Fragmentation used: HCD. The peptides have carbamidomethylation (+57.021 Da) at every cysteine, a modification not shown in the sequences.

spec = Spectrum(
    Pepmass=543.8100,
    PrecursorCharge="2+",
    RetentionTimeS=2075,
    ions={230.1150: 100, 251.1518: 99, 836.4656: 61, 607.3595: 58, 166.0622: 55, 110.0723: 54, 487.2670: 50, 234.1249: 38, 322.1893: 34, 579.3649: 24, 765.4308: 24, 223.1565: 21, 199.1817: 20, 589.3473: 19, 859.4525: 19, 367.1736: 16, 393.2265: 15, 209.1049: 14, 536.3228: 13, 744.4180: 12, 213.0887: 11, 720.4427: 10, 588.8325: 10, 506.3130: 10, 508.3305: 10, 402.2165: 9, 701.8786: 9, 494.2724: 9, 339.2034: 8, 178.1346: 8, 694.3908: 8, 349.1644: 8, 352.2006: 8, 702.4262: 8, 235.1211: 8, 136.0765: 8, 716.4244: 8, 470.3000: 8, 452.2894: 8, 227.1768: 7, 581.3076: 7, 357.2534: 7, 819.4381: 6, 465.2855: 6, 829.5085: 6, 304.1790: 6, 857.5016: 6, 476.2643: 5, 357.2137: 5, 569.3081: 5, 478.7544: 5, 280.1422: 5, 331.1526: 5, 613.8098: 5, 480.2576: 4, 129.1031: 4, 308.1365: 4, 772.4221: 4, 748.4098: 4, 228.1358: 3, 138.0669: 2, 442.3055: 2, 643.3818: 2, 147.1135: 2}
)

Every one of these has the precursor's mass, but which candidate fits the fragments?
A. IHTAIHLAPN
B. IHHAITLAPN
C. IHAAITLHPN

IHAAITLHPN, choice C. Looking at matched b and y ions, we get 7 for A, 5 for B and 16 for C.

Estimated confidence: almost certain, 99%
Matched peaks:
y2	230.1150
b2	251.1518
y8	836.4656
b6	607.3595
H immonium	110.0723
y9^2	487.2670
b3	322.1893
a6	579.3649
y7	765.4308
a2	223.1565
b6-H2O	589.3473
y3	367.1736
b4	393.2265
internal HA	209.1049
y2-NH3	213.0887
b7	720.4427
b5	506.3130
y6	694.3908
y3-H2O	349.1644
internal TLH	352.2006
b7-H2O	702.4262
internal HP	235.1211
y5	581.3076
y8-NH3	819.4381
internal ITLH	465.2855
a8	829.5085
b6^2	304.1790
b8	857.5016
internal AAIT	357.2137
y9-NH3^2	478.7544
internal HAA	280.1422
y4	480.2576
y7-NH3	748.4098